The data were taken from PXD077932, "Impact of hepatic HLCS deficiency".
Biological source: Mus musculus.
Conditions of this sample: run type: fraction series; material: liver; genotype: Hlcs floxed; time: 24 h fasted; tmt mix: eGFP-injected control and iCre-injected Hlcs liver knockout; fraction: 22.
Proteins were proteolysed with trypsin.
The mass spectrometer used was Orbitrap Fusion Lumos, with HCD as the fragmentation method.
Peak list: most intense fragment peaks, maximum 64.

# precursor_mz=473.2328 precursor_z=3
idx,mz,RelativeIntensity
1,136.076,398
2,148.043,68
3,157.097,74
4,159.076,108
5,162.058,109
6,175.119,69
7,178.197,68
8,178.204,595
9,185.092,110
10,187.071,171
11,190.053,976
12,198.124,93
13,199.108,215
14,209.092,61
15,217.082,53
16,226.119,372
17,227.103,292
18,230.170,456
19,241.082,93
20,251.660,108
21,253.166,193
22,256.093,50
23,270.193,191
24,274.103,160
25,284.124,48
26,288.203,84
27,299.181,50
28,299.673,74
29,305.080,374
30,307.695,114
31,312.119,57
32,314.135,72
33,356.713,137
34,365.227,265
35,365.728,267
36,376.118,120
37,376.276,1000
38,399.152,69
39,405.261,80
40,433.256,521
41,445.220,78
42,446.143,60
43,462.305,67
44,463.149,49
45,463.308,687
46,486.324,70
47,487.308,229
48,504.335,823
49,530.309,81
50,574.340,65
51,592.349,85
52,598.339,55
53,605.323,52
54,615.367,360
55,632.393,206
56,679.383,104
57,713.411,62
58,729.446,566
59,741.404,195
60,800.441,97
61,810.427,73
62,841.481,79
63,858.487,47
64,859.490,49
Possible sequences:
1. (ac)-M(ox)DASPEPQQK(tmt): confident
Modifications: acetylation on the N-terminus, oxidation on M1 and a TMT 6/10/11-plex tag on K10
Formula: C56[13C]4H97N14[15N]O22S
Mass error: +0.6 ppm
Cleavages seen: 9 of 9
Protein: Sulfate anion transporter 1 (Slc26a1, P58735)
Observed mass: 1416.677 Da
Stretches of unproven order: none
Annotated peaks: {"internal SP-CO": 157.097, "internal AS": 159.076, "a_1+": 162.058, "internal SP": 185.092, "internal DA": 187.071, "b_1+": 190.053, "internal PQ-CO": 198.124, "internal PE-CO": 199.108, "internal PE-H2O": 209.092, "internal PQ": 226.119, "internal PE": 227.103, "whole tag": 230.170, "b_2-CH4SO+": 241.082, "internal DAS-H2O": 256.093, "internal DAS": 274.103, "b_2+": 305.080, "b_3-CH4SO+": 312.119, "internal SPE": 314.135, "y_4-NH3++": 356.713, "y_4++": 365.227, "b_3+": 376.118, "y_1+": 376.276, "b_4-CH4SO+": 399.152, "b_4+": 463.149, "y_2-H2O+": 486.324, "y_2-NH3+": 487.308, "y_2+": 504.335, "y_3-NH3+": 615.367, "y_3+": 632.393, "y_4+": 729.446, "y_5+": 858.487, "y_5+ isotope": 859.490}